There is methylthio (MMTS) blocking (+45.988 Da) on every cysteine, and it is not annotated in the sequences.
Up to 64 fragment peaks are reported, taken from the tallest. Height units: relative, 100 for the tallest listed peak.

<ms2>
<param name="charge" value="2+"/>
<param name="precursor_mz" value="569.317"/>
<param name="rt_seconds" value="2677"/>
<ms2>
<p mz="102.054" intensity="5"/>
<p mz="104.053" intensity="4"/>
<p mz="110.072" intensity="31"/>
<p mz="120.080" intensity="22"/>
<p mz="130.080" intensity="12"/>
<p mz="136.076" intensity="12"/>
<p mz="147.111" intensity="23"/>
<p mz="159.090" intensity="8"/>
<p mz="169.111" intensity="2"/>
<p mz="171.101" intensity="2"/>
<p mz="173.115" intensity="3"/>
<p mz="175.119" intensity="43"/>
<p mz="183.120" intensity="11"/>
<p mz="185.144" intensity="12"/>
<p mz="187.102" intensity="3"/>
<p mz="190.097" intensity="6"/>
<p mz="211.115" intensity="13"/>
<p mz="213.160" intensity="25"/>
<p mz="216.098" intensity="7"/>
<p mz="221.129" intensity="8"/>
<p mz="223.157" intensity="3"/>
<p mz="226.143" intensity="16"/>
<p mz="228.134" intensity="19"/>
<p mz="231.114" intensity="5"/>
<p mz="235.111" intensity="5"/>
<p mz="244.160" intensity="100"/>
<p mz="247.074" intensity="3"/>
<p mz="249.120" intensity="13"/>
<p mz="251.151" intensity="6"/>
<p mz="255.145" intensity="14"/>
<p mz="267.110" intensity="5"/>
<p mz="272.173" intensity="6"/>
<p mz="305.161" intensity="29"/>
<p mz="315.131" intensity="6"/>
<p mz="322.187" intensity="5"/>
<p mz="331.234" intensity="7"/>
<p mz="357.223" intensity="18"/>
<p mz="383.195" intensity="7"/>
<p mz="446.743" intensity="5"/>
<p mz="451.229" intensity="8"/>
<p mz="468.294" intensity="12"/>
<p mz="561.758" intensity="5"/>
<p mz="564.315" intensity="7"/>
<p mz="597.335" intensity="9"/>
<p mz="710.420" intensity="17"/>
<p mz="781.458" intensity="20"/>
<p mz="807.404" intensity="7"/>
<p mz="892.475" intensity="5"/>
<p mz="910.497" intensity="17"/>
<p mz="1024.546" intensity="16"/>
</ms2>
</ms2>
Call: INEALEHIAK
Confidence in the match: 99%
Mods: none
Bond coverage: 8 of 9
Organism: Gallus gallus
Order taken from the database: I8-A9
Ions assigned: 147.111 y1, 331.234 y3, 468.294 y4, 597.335 y5, 710.420 y6, 781.458 y7, 910.497 y8, 1024.546 y9, 228.134 b2, 807.404 b7, 315.131 int. NEA, 322.187 int. HIA, 451.229 int. ALEH, 102.054 imm E, 110.072 imm H

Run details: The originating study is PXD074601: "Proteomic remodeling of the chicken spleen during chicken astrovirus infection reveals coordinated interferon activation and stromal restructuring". Sample source (organism): Gallus gallus. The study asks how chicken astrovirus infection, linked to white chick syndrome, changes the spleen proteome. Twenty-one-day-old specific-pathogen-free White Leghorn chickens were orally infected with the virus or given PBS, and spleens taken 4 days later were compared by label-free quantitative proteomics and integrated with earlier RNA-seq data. Recorded for this sample: strain: specific-pathogen-free White Leghorn; material: spleen; time: 4 days post-infection. Enzyme: trypsin. The mass spectrometer was Q Exactive.